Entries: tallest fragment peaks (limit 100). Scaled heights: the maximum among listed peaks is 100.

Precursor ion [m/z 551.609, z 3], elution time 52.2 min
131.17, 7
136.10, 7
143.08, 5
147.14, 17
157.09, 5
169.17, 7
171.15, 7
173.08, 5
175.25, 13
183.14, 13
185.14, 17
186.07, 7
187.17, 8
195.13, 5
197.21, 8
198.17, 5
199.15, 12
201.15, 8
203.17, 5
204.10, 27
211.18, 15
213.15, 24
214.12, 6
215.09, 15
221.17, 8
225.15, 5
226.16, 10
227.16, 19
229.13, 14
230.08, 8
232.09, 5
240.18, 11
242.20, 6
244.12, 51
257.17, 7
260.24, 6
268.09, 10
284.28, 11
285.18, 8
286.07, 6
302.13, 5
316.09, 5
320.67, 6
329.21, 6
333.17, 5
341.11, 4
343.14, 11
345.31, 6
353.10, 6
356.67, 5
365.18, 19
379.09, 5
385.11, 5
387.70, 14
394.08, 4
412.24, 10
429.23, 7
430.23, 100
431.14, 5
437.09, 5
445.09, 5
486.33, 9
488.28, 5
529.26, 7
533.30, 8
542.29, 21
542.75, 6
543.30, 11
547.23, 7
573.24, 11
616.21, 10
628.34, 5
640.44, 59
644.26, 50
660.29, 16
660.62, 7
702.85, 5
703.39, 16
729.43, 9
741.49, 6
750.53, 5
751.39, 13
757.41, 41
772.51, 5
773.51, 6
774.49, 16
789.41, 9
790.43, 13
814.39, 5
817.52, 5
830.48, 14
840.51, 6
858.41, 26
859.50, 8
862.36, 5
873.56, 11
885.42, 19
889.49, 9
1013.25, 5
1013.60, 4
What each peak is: 147.14 = y1, 333.17 = y3, 430.23 = y4, 543.30 = y5, 640.44 = y6, 232.09 = b2, 573.24 = b5, 644.26 = b6, 757.41 = b7, 885.42 = b8, 1013.60 = b9, 187.17 = y2-NH3, 412.24 = y4-H2O, 751.39 = y7-NH3, 204.10 = y2 or a2, 431.14 = y4 iso1
Possible sequences: {"AC(cam)FHGAIQQPLPEGK": "confident, 99%"}
Formula: C73H113N21O21S; Intensity explained: 33%; Backbone bonds with an ion: 10 of 14; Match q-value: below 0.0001; From protein: Uncharacterized protein (AB1Y20_010715, A0AB34ISY0); Organism: Prymnesium parvum; Precursor neutral mass: 1651.805 Da; Residues the ladder does not order: A1-C2, F3-G5, E13-G14

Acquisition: The sample was prepared from Prymnesium parvum. Sample details: strain: 12B1; material: lyophilized cell pellet; extract: tryptic peptides (urea/SDS lysate). Enzyme: trypsin. Precursors were fragmented using HCD; instrument: Orbitrap Fusion. Fragment tolerance: 0.5 m/z.